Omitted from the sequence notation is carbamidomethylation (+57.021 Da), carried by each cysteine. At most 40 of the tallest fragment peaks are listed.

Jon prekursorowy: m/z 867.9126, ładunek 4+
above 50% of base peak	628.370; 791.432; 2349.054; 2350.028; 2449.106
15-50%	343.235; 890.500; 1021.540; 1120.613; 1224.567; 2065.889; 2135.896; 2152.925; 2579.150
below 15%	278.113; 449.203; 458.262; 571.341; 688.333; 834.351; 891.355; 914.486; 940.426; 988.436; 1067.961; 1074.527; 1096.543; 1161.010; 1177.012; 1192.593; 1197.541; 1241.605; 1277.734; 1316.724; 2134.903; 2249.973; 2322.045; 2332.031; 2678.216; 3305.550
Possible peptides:
1. YGGAQYGHGPPPPDYNAHADSPVVMVYGLDPVK | 99%
Modifications: none
Molecular formula: C158H226N40O47S
Cleavages seen: 17 of 32
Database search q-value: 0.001
From protein: Heterogeneous nuclear ribonucleoprotein L (hnrnpl, Q7ZW09)
Protein positions: 308-340
Species: Danio rerio
Observed mass: 3467.621 Da
Peak labels:
m/z 343.235: y3
m/z 458.262: y4
m/z 571.341: y5
m/z 628.370: y6
m/z 791.432: y7
m/z 890.500: y8
m/z 1021.540: y9
m/z 1120.613: y10
m/z 1316.724: y12
m/z 1192.593: y22^2
m/z 3305.550: y32
m/z 278.113: b3
m/z 834.351: b8
m/z 988.436: b10
m/z 940.426: b18^2
m/z 2065.889: b20
m/z 2152.925: b21
m/z 2249.973: b22
m/z 2349.054: b23
m/z 1224.567: b24^2
m/z 2579.150: b25
m/z 2678.216: b26
m/z 2134.903: b21-H2O
m/z 2135.896: b21-NH3
m/z 1067.961: b21-H2O^2
m/z 2332.031: b23-NH3
m/z 449.203: int YGLD

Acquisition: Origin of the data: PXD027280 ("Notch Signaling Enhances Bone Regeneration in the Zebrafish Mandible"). Origin (species): Danio rerio. Conditions of this sample: material: regenerating mandible tissue. Cleaved with trypsin. The instrument in this experiment was Q Exactive HF. Where isotope peaks gave a fragment's charge, it was converted to its singly charged m/z.